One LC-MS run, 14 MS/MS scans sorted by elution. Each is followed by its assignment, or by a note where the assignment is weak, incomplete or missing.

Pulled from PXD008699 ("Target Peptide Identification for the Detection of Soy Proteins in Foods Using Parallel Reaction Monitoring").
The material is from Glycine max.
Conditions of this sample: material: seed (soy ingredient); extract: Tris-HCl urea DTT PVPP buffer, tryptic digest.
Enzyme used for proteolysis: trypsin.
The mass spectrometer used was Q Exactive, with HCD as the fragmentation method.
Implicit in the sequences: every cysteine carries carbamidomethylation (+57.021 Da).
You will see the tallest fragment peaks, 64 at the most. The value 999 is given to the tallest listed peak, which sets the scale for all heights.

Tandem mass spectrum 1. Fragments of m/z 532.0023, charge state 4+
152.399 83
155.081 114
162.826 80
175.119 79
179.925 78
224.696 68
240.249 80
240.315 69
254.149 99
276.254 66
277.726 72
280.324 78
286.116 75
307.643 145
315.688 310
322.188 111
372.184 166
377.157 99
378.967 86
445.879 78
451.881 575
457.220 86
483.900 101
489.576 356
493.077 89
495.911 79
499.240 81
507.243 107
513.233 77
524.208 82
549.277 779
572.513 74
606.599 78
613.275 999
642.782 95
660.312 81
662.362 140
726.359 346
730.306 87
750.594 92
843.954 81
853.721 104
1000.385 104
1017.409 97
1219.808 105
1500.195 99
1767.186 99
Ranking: {"EQHQHDENKPGVIGSM[+15.9949]FR": "60%"}
Peak labels: 175.119 is y1; 254.149 is PGV internal; 322.188 is y2; 377.157 is b3-H2O; 549.277 is y5-CH4SO; 613.275 is y5; 662.362 is y6-CH4SO; 726.359 is y6; 1000.385 is b8-H2O

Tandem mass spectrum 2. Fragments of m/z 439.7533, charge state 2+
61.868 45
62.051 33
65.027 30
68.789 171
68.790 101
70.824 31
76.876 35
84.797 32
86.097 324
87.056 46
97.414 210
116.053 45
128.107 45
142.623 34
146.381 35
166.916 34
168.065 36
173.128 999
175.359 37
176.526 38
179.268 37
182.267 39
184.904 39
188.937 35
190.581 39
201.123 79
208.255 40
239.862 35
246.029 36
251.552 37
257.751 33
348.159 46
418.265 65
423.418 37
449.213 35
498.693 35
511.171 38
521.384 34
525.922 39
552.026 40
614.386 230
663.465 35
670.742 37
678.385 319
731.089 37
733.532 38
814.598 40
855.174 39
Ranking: unassigned

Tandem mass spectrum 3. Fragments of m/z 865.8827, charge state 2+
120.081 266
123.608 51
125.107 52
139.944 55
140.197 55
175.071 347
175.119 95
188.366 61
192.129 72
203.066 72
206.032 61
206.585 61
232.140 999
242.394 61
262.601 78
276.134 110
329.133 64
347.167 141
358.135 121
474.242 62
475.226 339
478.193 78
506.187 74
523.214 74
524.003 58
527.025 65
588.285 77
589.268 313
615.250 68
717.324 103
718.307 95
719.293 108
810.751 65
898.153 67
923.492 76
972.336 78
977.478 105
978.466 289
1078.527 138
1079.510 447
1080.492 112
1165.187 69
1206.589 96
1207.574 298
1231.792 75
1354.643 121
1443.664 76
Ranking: {"SSN[+0.9840]SFQTLFENQN[+0.9840]GR": "90%", "SSNSFQTLFENQN[+0.9840]GR with an M+1 precursor": "10%"}
Either deamidation, or the instrument picked a heavier isotope.
Formula: C72H107N21O29
Theoretical neutral mass: 1729.7544 Da
Peak labels, taking the likeliest candidate: 120.081 is F immonium; 175.071 is b2; 175.119 is y1; 203.066 is SN[+0.9840] internal; 232.140 is y2; 276.134 is FQ internal; 347.167 is y3; 358.135 is NQN[+0.9840] internal; 475.226 is y4; 478.193 is N[+0.9840]SFQ internal; 506.187 is b5-H2O; 589.268 is y5; 718.307 is y6; 978.466 is y8; 1079.510 is y9; 1207.574 is y10; 1354.643 is y11

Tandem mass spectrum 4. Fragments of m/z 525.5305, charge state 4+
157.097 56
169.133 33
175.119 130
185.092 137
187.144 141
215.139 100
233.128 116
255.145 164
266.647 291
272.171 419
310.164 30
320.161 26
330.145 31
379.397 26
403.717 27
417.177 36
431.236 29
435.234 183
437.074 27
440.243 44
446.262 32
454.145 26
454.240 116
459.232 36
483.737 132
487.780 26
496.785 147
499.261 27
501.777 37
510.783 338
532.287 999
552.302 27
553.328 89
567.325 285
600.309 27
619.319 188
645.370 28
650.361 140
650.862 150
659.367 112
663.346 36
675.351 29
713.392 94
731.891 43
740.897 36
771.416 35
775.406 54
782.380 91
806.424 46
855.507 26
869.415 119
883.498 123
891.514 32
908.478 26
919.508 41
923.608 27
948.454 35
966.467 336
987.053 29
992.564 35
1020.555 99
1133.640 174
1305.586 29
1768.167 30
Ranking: {"LTLNRN[+0.9840]GLHLPSYSPYPR": "90%", "LTLN[+0.9840]RNGLHLPSYSPYPR": "10%"}
Localization is not certain.
Formula: C95H147N27O27
Theoretical neutral mass: 2098.0960 Da
From protein: Glycinin G4 (GY4, P02858)
Peak labels, taking the likeliest candidate: 157.097 is PS-CO internal; 175.119 is y1; 185.092 is PS internal; 187.144 is a2; 215.139 is b2; 255.145 is y2-NH3; 266.647 is y4^2+; 272.171 is y2; 310.164 is y5^2+; 435.234 is y3; 483.737 is y8^2+; 499.261 is LNRN[+0.9840] internal; 501.777 is b9-H2O^2+; 510.783 is b9^2+; 532.287 is y4; 567.325 is b10^2+; 619.319 is y5; 650.361 is b12-H2O^2+; 650.862 is b12-H2O^2+ isotope; 659.367 is b12^2+; 713.392 is b6; 731.891 is b13-H2O^2+; 740.897 is b13^2+; 775.406 is b14-H2O^2+; 782.380 is y6; 855.507 is a8; 869.415 is y7; 883.498 is b8; 948.454 is y8-H2O; 966.467 is y8; 992.564 is a9; 1020.555 is b9; 1133.640 is b10

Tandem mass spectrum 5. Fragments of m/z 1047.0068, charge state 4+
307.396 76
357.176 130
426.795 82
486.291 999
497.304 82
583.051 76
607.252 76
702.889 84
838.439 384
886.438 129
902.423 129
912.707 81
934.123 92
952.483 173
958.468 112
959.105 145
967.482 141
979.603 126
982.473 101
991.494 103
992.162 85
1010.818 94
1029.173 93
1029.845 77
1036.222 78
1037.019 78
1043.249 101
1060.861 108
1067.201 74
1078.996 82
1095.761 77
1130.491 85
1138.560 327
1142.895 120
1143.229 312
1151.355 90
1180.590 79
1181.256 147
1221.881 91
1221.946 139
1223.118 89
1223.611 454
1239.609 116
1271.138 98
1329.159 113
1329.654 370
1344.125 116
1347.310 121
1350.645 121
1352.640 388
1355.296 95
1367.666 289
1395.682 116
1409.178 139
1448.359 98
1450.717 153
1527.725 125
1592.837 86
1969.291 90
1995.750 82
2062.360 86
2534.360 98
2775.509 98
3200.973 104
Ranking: {"LNECQ[+0.9840]LNNLNALEPDHRVESEGGLIQTWNSQHPELK with an M+1 precursor": "85%"}
Formula: C178H279N53O62S
Theoretical neutral mass: 4183.0029 Da
From protein: Glycinin G4 (GY4, P02858)
Peak labels: 357.176 is b3; 486.291 is y4; 838.439 is y7; 886.438 is y23^3+; 952.483 is y8; 982.473 is b26^3+; 1138.560 is y9; 1223.118 is y21^2+; 1223.611 is y21^2+ isotope; 1239.609 is y10; 1329.159 is y23^2+; 1329.654 is y23^2+ isotope; 1344.125 is b24-NH3^2+; 1350.645 is y11-NH3; 1352.640 is b24^2+; 1367.666 is y11; 1409.178 is b25^2+

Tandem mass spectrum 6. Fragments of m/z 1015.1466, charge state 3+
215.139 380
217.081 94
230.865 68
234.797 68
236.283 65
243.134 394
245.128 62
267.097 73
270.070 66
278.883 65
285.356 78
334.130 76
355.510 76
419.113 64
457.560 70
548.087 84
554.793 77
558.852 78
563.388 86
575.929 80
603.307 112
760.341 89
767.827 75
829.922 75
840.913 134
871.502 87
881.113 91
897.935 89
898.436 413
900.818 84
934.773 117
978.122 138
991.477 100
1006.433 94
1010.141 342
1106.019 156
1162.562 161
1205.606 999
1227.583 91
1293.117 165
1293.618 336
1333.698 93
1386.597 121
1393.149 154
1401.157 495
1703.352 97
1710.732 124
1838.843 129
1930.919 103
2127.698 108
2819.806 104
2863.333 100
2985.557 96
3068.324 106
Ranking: {"IESEGGFIETWNPNNKPFQCAGVALSR with a sodium ion in place of a proton (+21.982 Da) (unlocalised)": "40%"}
Peak labels: 215.139 is a2; 217.081 is ES internal; 243.134 is b2; 245.128 is PF internal; 603.307 is y11^2+; 829.922 is y15^2+; 1162.562 is y20^2+; 1205.606 is y11; 1227.583 is y21-NH3^2+; 1293.117 is y23^2+; 1293.618 is y23^2+ isotope; 1333.698 is y12; 1401.157 is y25^2+; 1710.732 is b15; 1838.843 is b16

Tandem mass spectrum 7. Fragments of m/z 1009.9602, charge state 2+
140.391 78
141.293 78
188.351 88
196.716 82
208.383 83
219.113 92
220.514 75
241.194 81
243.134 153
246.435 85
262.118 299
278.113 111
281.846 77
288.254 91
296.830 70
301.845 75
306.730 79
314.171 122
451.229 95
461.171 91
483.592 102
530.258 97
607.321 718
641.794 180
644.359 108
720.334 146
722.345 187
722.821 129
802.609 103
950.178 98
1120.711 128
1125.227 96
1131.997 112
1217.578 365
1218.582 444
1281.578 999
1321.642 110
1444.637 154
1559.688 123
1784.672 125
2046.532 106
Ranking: {"ELAFNYPSEM[+15.9949]VN[+0.9840]GVFER": "90%"}
Formula: C90H131N21O30S
Theoretical neutral mass: 2017.9091 Da
Peak labels: 219.113 is AF internal; 243.134 is b2; 262.118 is FN internal; 278.113 is NY internal; 314.171 is b3; 451.229 is y3; 461.171 is PSEM[+15.9949] internal; 607.321 is y5; 720.334 is b6-H2O; 722.345 is y6; 722.821 is y12^2+; 1217.578 is y11-CH4SO; 1218.582 is y11-CH4SO isotope; 1281.578 is y11; 1444.637 is y12

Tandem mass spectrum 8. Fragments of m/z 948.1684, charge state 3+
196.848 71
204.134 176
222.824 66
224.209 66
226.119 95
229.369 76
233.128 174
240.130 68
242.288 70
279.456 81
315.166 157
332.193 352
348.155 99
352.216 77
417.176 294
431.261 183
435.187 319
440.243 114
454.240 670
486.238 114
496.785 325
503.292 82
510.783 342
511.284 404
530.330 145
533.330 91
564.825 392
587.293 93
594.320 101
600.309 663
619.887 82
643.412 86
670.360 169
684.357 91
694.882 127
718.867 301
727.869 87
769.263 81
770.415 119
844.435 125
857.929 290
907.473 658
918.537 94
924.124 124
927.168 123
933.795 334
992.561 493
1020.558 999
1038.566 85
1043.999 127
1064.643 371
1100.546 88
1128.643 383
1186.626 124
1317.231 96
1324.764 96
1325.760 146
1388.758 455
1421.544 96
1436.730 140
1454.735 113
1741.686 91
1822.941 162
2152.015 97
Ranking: {"TLNRN[+0.9840]GLHLPSYSPYPQM[+15.9949]IIVVQGK": "95%"}
Formula: C128H204N34O37S
Theoretical neutral mass: 2841.4847 Da
From protein: Cupin type-1 domain-containing protein (GLYMA_13G123500, A0A0R0GMV1)
Peak labels: 204.134 is y2; 226.119 is PQ internal; 315.166 is y3-NH3; 332.193 is y3; 348.155 is PSY internal; 431.261 is y4; 435.187 is PSYS internal; 454.240 is b8^2+; 486.238 is PYPQ internal; 510.783 is b9^2+; 511.284 is b9^2+ isotope; 530.330 is y5; 564.825 is y10^2+; 600.309 is b5; 643.412 is y6; 684.357 is b12^2+; 694.882 is y12^2+; 718.867 is b13-H2O^2+; 727.869 is b13^2+; 770.415 is b7; 857.929 is b15^2+; 907.473 is b8; 992.561 is a9; 1020.558 is b9; 1043.999 is b18^2+; 1064.643 is y10-CH4SO; 1100.546 is b19^2+; 1128.643 is y10; 1186.626 is b11-H2O; 1324.764 is y12-CH4SO; 1325.760 is y12-CH4SO isotope; 1388.758 is y12; 1436.730 is b13-H2O; 1454.735 is b13; 1822.941 is y16

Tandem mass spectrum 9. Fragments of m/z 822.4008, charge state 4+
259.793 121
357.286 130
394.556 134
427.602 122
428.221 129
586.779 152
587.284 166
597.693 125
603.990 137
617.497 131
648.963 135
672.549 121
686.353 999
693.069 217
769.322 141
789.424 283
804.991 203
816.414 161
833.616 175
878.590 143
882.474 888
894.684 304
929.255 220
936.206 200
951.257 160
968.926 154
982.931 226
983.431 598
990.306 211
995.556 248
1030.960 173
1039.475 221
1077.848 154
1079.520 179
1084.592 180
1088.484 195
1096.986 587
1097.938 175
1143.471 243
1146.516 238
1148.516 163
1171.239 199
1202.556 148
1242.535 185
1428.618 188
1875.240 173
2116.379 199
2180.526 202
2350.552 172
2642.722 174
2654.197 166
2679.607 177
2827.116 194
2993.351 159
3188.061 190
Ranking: {"TPLM[+15.9949]QVPVLVDLN[+0.9840]GNHLWVNCEQQYSSK": "70%", "TPLM[+15.9949]QVPVLVDLNGN[+0.9840]HLWVNCEQQYSSK": "15%"}
Localization is not certain.
From protein: Basic 7S globulin (BG, P13917)
Peak labels, taking the likeliest candidate: 587.284 is b5; 686.353 is b6; 882.474 is b8; 982.931 is y16^2+; 995.556 is b9; 1030.960 is y17-NH3^2+; 1039.475 is y17^2+; 1096.986 is y18^2+; 1143.471 is y9; 1146.516 is y19^2+; 1242.535 is y10; 1428.618 is y11

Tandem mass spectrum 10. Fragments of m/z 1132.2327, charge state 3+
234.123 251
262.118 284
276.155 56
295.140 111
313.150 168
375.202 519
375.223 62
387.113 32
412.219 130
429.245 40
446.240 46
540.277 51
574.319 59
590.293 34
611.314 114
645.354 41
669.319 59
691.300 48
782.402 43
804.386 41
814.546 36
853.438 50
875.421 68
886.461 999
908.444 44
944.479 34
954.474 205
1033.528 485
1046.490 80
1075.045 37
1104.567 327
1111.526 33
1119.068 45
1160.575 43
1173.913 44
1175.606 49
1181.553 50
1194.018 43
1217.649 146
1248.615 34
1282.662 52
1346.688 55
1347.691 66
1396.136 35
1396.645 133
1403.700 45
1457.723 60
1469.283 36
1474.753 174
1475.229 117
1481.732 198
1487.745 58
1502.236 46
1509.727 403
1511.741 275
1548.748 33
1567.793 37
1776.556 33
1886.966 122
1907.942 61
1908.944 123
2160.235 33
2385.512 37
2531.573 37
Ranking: no confident match

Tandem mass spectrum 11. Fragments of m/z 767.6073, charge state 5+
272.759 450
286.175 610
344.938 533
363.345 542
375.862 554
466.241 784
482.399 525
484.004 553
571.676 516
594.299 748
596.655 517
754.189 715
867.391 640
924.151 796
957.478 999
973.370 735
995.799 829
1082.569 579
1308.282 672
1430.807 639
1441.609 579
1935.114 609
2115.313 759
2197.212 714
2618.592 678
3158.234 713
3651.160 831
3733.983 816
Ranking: {"LITLAIPVNKPGRFESFFLSSTEAQQSYLQGFSR with an M+2 precursor": "60%"}
Peak labels: 466.241 is y4; 594.299 is y5; 957.478 is y8

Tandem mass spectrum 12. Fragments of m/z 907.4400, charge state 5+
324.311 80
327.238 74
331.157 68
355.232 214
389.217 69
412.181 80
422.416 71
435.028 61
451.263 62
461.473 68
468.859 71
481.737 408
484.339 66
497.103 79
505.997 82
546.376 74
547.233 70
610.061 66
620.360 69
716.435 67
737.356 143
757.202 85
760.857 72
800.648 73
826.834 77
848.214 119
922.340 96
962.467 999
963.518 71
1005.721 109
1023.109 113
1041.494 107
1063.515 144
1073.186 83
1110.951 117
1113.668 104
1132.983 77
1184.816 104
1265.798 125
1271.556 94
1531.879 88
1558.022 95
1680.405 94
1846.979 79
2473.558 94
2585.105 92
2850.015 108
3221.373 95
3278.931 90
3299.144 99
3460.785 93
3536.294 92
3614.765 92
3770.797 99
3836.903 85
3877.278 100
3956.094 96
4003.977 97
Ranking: {"GALIFGDAPNNM[+15.9949]QQFHNQDIFHDLAFTPLTVTPQGEYNVR with an M+1 precursor": "55%"}
Peak labels: 327.238 is a4; 355.232 is b4; 412.181 is PQGE internal; 481.737 is y8^2+; 737.356 is y6; 962.467 is y8; 1063.515 is y9

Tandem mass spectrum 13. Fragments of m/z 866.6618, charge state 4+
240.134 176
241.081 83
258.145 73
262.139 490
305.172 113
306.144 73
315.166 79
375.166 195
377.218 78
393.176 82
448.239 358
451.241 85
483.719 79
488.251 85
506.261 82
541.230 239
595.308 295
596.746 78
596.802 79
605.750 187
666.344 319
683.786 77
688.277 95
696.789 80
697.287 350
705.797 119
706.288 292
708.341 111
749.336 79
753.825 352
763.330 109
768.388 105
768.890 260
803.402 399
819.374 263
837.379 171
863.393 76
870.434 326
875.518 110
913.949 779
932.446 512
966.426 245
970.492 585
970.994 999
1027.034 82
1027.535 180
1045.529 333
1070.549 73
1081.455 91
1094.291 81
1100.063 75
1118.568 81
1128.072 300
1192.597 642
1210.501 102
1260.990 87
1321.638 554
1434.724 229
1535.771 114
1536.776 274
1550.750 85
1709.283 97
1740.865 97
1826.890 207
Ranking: {"GKHQQEEEN[+0.9840]EGGSILSGFTLEFLEHAFSVDK": "99%"}
Formula: C152H227N39O54
Theoretical neutral mass: 3462.6216 Da
From protein: Glycinin G1 (GY1, P04776)
Peak labels: 240.134 is GSI-H2O internal; 258.145 is GSI internal; 262.139 is y2; 305.172 is b3-H2O; 306.144 is GFT internal; 315.166 is GGSI internal; 393.176 is SGFT internal; 448.239 is y4; 451.241 is b4; 483.719 is b8^2+; 541.230 is b9^2+; 595.308 is y5; 596.746 is b10-H2O^2+; 596.802 is y10^2+; 605.750 is b10^2+; 666.344 is y6; 697.287 is b13-H2O^2+; 706.288 is b13^2+; 708.341 is b6; 753.825 is b14-H2O^2+; 768.388 is y13^2+; 803.402 is y7; 819.374 is b15^2+; 837.379 is b7; 870.434 is y15^2+; 913.949 is y16^2+; 932.446 is y8; 966.426 is b8; 970.492 is y17^2+; 970.994 is y17^2+ isotope; 1027.034 is y18^2+; 1027.535 is y18^2+ isotope; 1045.529 is y9; 1070.549 is y19^2+; 1081.455 is b9; 1118.568 is y21-H2O^2+; 1192.597 is y10; 1210.501 is b10; 1321.638 is y11; 1434.724 is y12; 1535.771 is y13; 1826.890 is y16

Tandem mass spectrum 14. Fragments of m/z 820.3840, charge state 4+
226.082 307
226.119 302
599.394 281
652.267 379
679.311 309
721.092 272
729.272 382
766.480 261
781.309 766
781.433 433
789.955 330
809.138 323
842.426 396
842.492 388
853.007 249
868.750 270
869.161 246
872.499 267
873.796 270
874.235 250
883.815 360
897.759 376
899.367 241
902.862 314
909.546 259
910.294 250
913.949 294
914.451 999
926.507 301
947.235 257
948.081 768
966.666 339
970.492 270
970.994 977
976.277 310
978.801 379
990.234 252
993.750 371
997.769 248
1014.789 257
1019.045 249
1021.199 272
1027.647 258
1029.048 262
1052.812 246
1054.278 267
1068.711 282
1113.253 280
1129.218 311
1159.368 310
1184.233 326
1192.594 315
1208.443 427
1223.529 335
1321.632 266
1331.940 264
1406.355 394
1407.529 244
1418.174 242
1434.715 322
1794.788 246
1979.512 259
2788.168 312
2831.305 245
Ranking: {"HQQEEEN[+0.9840]EGGSILSGFTLEFLEHAFSVDK": "50%", "HQQEEENEGGSILSGFTLEFLEHAFSVDK with an M+1 precursor": "30%"}
Either deamidation, or the instrument picked a heavier isotope.
Peak labels, taking the likeliest candidate: 652.267 is b5; 781.309 is b6; 913.949 is y16^2+; 970.492 is y17^2+; 1192.594 is y10; 1208.443 is b11-H2O; 1321.632 is y11; 1434.715 is y12